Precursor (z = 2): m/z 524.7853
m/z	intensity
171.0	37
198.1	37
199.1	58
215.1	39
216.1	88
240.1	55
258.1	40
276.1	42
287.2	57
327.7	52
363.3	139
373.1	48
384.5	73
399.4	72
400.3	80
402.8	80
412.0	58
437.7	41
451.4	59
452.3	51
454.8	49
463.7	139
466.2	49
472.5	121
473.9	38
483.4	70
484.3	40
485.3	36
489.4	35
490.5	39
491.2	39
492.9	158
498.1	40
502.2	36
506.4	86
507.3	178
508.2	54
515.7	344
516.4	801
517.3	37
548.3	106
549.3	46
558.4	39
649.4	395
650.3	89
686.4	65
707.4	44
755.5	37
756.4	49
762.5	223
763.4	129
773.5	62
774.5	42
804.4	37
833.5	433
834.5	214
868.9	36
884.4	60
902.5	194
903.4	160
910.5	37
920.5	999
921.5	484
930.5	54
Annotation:
- 276.1: y2
- 363.3: y3
- 491.2: y4
- 548.3: y5
- 649.4: y6
- 762.5: y7
- 833.5: y8
- 920.5: y9
- 216.1: b2
- 287.2: b3
- 400.3: b4
- 558.4: b6
- 686.4: b7
- 773.5: b8
- 902.5: b9
- 199.1: b2-NH3
- 483.4: b5-H2O
- 755.5: b8-H2O
- 756.4: b8-NH3
- 515.7: prec-H2O++
- 549.3: y5 M+1
- 650.3: y6 M+1
- 763.4: y7 M+1
- 834.5: y8 M+1
- 921.5: y9 M+1
Peptide: KSALTGQSEK [near certain]
Calculated mass: 1047.5560 Da | Mass error: +0.0 ppm | Bond coverage: 9 of 9 | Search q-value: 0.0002 | Precursor neutral mass: 1047.556 Da | Stretches of unproven order: none

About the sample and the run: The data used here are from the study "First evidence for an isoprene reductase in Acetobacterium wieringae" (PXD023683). Experimental condition: organism: enrichment culture (Acetobacterium wieringae and Comamonas sp.); material: cells; medium: H2/bicarbonate minimal medium; treatment: no isoprene; time: 10 days. The digest was prepared with trypsin. The spectra come from Orbitrap Fusion Lumos, and fragmentation was by HCD. The fragment scans are low resolution (about ±0.5 m/z).